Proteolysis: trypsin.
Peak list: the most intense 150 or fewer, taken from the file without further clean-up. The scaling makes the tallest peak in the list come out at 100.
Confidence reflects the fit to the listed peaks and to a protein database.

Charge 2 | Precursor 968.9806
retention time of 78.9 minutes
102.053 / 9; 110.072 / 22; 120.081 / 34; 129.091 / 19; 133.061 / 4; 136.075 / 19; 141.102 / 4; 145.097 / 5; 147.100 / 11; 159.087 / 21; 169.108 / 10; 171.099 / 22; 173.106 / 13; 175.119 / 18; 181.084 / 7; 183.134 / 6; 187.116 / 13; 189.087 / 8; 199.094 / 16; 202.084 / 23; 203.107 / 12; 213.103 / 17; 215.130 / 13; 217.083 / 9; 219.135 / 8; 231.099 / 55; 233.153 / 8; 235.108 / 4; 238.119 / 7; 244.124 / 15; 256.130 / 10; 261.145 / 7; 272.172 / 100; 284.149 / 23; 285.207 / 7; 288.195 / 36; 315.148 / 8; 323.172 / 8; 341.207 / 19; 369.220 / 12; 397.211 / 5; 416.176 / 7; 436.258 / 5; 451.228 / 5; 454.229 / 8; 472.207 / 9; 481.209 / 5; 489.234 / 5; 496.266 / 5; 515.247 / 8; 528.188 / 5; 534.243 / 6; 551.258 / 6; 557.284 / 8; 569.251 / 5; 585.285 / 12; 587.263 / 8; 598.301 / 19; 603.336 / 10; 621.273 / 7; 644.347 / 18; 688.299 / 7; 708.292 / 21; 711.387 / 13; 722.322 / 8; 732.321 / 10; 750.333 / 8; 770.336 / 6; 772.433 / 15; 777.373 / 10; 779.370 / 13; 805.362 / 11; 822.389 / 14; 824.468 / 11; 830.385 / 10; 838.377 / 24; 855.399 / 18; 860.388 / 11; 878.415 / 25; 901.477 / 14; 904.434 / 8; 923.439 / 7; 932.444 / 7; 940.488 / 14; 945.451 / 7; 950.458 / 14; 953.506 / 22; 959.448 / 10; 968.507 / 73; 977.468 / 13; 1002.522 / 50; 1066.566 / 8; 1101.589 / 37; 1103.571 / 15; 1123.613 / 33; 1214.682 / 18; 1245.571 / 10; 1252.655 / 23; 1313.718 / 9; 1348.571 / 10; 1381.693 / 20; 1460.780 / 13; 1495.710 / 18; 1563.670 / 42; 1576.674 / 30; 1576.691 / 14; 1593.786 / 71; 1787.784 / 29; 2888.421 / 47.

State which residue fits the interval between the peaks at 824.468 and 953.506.
A difference of 129.038 is observed; it matches glutamate (E), residue mass 129.043.

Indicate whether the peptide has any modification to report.
No reportable modification.

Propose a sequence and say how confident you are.
TEIPDEEGLELIFFER
Match probability: 99%

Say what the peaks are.
175.119 is y1, 451.228 is y3, 598.301 is y4, 711.387 is y5, 824.468 is y6, 953.506 is y7, 1123.613 is y9, 1252.655 is y10, 1381.693 is y11, 1593.786 is y13, 231.099 is b2, 203.107 is a2, 120.081 is imm F

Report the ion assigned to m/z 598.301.
Assignment for m/z 598.301: y4, i.e. the last 4 residues (FFER), charge 1+.